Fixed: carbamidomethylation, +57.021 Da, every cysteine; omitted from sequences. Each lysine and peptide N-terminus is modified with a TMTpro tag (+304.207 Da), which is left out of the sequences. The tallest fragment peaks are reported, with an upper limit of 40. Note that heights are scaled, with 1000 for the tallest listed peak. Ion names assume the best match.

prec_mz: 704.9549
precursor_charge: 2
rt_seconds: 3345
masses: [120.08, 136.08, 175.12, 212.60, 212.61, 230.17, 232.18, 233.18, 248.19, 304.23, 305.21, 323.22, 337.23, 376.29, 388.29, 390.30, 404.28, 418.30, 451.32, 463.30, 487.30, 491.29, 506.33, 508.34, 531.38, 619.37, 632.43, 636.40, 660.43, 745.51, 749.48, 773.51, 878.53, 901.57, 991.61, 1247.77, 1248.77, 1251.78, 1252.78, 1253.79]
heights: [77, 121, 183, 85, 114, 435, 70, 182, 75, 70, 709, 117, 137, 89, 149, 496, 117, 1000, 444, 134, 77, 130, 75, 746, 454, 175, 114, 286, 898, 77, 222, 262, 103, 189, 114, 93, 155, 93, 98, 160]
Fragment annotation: 451.32 is y1, 508.34 is y2, 636.40 is y3, 749.48 is y4, 878.53 is y5, 991.61 is y6, 418.30 is b1, 531.38 is b2, 660.43 is b3, 773.51 is b4, 901.57 is b5, 619.37 is y3-17, 487.30 is y6-18^2+, 390.30 is a1, 632.43 is a3, 745.51 is a4, 305.21 is intact tag
Possible identities:
* LLEIQGK	99%
Modified residues: only the fixed ones | Precursor mass error: +0.4 ppm | Matched intensity: 68% | Backbone bonds with an ion: 6 of 6 | Source protein: General transcription factor IIIC subunit 4 (Gtf3c4, A0A8I6AGY8) | Protein's organism: Rattus norvegicus | Neutral mass: 1407.895 Da | Order not shown by the fragments: none

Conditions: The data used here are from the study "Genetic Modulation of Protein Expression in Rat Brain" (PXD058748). Source species: Rattus norvegicus. Sample conditions: material: whole brain. The protease here was trypsin. Measured on Orbitrap Fusion (HCD).